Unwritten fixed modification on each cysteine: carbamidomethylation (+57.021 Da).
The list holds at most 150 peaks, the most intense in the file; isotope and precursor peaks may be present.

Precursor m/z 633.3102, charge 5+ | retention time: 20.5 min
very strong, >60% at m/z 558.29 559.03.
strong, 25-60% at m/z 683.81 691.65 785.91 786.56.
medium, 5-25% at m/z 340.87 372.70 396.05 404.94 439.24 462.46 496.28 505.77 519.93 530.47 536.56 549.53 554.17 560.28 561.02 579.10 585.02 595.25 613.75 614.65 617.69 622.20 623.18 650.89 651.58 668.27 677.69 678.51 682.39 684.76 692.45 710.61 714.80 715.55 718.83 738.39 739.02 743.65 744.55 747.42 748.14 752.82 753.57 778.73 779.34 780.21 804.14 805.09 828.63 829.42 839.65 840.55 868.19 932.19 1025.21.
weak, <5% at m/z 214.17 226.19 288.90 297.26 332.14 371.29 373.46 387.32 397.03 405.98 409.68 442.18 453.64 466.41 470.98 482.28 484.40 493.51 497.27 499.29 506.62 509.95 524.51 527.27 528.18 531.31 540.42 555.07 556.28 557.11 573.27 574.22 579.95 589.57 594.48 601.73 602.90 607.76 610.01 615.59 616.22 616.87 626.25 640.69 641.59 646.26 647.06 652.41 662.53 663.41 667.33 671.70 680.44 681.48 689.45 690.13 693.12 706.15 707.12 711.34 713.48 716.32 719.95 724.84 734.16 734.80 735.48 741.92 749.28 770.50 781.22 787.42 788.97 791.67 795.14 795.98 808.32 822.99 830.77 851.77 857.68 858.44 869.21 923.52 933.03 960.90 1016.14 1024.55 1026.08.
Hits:
1) GRPQGPSQDSSRQPQAGQGQPSQSGSGRSPR, 0.99
PTMs: none | Precursor error: +2.8 ppm | Taxon: Mus musculus | Measured neutral mass: 3161.515 Da | Order not shown by the fragments: G1-R2, P3-Q4, P6-S7, S11-Q13, P14-Q15, G17-Q18, G19-Q20, P21-R31
Interpreted peaks: y_11++ (558.29) | y_13++ (650.89) | y_15++ (743.65) | y_16++ (779.34) | y_22+++ (747.42) | y_23+++ (785.91) | y_24+++ (828.63) | b_2 (214.17) | b_4 (439.24) | b_5 (496.28) | b_7 (680.44) | b_8++ (404.94) | b_9++ (462.46) | b_10++ (505.77) | b_13++ (691.65) | b_15++ (804.14) | b_15+++ (536.56) | b_16++ (839.65) | b_18++ (932.19) | b_7 iso1 (681.48)

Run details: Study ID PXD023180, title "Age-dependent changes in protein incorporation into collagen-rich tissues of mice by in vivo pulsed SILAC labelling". The origin of the sample is Mus musculus. Sample conditions: treatment: pulsed SILAC heavy lysine diet. Proteolysis was carried out with trypsin. Fragmentation by CID. The fragment scans are low resolution (about ±0.5 m/z).